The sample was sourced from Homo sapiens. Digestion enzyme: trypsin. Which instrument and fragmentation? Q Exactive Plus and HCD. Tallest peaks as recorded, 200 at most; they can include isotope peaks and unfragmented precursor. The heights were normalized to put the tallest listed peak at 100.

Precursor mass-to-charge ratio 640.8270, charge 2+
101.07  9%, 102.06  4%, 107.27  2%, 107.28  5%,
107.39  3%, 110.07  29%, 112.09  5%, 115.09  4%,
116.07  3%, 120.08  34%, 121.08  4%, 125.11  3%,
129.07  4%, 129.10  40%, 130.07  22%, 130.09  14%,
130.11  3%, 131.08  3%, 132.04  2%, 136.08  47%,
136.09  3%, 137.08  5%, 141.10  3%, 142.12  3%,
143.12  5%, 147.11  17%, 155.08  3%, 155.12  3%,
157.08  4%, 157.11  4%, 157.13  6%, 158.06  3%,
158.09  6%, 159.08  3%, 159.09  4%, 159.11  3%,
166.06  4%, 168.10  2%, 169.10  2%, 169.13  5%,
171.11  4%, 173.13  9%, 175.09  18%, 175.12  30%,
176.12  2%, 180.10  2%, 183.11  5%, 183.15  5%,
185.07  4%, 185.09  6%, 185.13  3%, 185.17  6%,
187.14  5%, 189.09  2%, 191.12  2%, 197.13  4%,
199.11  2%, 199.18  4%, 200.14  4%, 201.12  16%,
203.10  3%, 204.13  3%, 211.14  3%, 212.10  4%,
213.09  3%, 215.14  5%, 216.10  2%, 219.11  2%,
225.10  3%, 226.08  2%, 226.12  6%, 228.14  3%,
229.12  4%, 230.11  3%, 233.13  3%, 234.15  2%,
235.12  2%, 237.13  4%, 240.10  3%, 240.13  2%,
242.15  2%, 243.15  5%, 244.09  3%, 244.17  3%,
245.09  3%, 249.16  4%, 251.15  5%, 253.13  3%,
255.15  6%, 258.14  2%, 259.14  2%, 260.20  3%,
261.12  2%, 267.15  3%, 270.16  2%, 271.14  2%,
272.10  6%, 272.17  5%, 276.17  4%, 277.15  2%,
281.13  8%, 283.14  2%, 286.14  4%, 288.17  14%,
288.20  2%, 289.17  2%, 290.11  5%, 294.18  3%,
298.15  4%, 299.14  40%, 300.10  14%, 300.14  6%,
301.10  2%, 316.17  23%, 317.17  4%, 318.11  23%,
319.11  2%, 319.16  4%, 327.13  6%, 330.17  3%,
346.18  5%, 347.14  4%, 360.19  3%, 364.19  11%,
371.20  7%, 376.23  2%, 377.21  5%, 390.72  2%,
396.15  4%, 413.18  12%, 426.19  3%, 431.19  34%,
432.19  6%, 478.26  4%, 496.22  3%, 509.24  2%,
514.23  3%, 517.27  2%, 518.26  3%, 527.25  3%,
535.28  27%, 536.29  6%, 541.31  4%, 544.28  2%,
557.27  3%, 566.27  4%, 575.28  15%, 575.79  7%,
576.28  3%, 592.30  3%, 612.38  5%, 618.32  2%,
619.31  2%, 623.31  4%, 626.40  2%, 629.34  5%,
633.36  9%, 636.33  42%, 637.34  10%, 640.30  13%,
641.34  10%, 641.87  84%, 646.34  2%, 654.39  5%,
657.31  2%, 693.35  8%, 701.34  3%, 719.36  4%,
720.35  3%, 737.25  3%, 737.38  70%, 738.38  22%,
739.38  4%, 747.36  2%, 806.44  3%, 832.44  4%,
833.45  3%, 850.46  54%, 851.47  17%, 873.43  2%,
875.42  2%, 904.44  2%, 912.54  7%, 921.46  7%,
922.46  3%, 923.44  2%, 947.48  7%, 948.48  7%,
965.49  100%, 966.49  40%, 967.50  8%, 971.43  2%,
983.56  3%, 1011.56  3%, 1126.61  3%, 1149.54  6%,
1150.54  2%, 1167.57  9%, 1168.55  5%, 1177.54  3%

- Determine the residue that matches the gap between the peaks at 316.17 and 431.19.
  Difference 115.02, in line with aspartate (D) (residue mass 115.03).

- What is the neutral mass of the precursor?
  Using (m/z − 1.00728) × 2, the mass is 1279.639 Da.

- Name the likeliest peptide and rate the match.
  LW[Oxidation]DLTTGTTTR (prob. 90%)

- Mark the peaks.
  y9 (965.49); y7 (737.38); y8 (850.46); y6 (636.33); y9 M+1 (966.49); b3 (431.19); y1 (175.12); y5 (535.28); b2 (316.17); internal-W[Oxidation]D (318.11); y7 M+1 (738.38); y8 M+1 (851.47); internal-DL-CO (201.12); y10-H2O++ (575.28); a2 (288.17); b3-H2O (413.18); y6 M+1 (637.34); y10 (1167.57); y9 M+2 (967.50); y9-H2O (947.48); y10-H2O++ M+1 (575.79); y9-H2O M+1 (948.48); b3 M+1 (432.19); y1-NH3 (158.09); y5 M+1 (536.29); internal-TT-H2O (185.09); y10-H2O (1149.54); imm R-NH3 (112.09); internal-W[Oxidation]D-CO (290.11); internal-LT-CO (187.14); internal-LT (215.14); y3 (377.21); imm W (159.09); y1-H2O (157.11); y7-H2O (719.36); b2-H2O (298.15); y2 (276.17); internal-DL (229.12); y4 (478.26); internal-LT-H2O (197.13); b2 M+1 (317.17); y7 M+2 (739.38); y7-NH3 (720.35); internal-TG-CO (131.08); internal-DLT (330.17); internal-TG (159.08); y10-H2O++ M+2 (576.28); y5-NH3 (518.26); y3-NH3 (360.19); internal-TT (203.10); internal-W[Oxidation]D M+1 (319.11); b8 (904.44); b4 (544.28); a2 M+1 (289.17); y6-H2O (618.32); y10-H2O M+1 (1150.54); y1 M+1 (176.12); y5-H2O (517.27); y2-NH3 (259.14)